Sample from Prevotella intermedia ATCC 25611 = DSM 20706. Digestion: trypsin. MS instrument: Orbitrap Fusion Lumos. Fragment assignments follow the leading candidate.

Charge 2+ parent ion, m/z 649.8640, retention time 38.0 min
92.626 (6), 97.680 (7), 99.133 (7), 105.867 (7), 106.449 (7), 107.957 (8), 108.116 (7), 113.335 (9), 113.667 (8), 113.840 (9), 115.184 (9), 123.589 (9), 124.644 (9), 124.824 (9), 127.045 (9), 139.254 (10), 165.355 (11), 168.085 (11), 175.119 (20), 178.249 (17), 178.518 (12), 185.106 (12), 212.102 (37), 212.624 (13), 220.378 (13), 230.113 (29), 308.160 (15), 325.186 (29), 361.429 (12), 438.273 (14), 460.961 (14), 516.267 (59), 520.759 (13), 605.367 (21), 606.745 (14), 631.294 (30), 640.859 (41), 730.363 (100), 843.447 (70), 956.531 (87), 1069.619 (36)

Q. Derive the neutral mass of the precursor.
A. By the relation M = (m/z − 1.00728) × 2, M is 1297.713 Da.

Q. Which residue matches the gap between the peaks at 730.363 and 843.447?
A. Here the gap is 113.084, a match for leucine or isoleucine (L/I) with its residue mass of 113.084.

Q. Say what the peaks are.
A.
y1 175.119
y4 516.267
y5 631.294
y6 730.363
y7 843.447
y8 956.531
y9 1069.619
b2 230.113
b2-H2O 212.102
b3-H2O 325.186
b4-H2O 438.273
prec-H2O++ 640.859

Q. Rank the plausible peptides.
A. QTILIVN(+0.98)GFHR
Reliability: 0.99